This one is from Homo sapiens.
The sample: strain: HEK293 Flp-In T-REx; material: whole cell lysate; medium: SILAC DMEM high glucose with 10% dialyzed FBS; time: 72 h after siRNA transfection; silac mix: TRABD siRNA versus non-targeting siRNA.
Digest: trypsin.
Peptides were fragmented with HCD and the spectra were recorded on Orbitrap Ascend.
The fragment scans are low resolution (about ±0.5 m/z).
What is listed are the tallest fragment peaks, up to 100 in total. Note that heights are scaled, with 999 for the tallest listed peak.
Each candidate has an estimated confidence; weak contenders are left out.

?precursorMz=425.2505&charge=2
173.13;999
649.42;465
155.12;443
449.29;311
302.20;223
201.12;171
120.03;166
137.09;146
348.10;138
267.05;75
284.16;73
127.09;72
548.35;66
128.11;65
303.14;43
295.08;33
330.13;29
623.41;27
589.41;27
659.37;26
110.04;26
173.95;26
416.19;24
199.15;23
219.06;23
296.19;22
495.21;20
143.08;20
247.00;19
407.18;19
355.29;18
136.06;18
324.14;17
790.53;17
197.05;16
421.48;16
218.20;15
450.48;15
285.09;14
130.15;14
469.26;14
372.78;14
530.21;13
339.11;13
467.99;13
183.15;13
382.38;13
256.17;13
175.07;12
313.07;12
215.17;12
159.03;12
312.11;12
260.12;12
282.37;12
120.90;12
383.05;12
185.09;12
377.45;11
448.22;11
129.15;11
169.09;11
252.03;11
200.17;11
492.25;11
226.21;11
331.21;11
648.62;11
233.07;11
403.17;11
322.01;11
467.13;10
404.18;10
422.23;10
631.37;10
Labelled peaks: 120.03 is imm F, 137.09 is y1-H2O, 155.12 is y1, 173.13 is a2, 201.12 is b2, 302.20 is b3 or y2, 416.19 is precursor-H2O(2+), 449.29 is y3, 450.48 is y3 isotope, 649.42 is y5
Candidates, best first: {"SITVFFK[+8.0142]": "98%"}
Mods: a heavy SILAC label on K7
Molecular formula: C36[13C]6H64N6[15N]2O10
From protein: Monocarboxylate transporter 1 (SLC16A1, P53985)
Position in protein: 39-45
Measured neutral mass: 848.486 Da